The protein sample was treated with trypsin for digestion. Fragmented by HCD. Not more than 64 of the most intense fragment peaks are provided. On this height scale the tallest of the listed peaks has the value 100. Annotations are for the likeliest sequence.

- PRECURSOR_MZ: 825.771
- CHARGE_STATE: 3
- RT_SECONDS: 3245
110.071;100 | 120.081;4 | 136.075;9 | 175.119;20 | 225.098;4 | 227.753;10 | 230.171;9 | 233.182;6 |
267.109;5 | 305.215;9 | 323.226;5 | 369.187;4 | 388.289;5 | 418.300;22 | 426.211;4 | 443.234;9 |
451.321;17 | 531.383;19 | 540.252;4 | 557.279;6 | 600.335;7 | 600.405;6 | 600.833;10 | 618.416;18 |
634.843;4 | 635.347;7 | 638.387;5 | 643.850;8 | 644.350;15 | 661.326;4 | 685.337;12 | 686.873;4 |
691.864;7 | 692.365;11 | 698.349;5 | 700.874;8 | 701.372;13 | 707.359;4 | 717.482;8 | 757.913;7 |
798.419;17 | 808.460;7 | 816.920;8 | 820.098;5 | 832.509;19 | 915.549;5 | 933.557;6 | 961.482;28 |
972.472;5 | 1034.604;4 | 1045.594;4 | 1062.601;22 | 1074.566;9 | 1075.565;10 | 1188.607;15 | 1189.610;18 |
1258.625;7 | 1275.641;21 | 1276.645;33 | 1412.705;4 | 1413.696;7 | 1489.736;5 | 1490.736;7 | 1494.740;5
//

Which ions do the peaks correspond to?
ion	m/z
y1 +R	175.119
y9	1075.565
y10 +N	1189.610
y11 +S	1276.645
y12 +H	1413.696
y12++	707.359
b1 +(tmtpro)-L	418.300
b2 +I	531.383
b3 +S	618.416
b4 +V	717.482
b5 +D	832.509
b6 +T	933.557
b7 +E	1062.601
b8++ +H	600.335
b9++ +S	643.850
b10++ +N	700.874
y3-H2O	369.187
y4-H2O	426.211
y5-H2O	540.252
y11-H2O	1258.625
y12-H2O++	698.349
b3-H2O	600.405
b6-H2O	915.549
b9-H2O++	634.843
b10-H2O++	691.864
b10-NH3++	692.365
a7	1034.604
precursor-NH3+++	820.098
internal-HS	225.098
internal-EH	267.109
imm. H	110.071
imm. Y	136.075
tag ion	305.215
b8++ 13C	600.833

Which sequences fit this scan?
(tmtpro)-LISVDTEHSNIYLQNGPDR (prob. 0.90)

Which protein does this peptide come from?
Ceruloplasmin (CP, P00450), residues 44 to 62.

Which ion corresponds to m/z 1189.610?
Assignment for m/z 1189.610: y10, i.e. the last 10 residues (NIYLQNGPDR), charge 1+.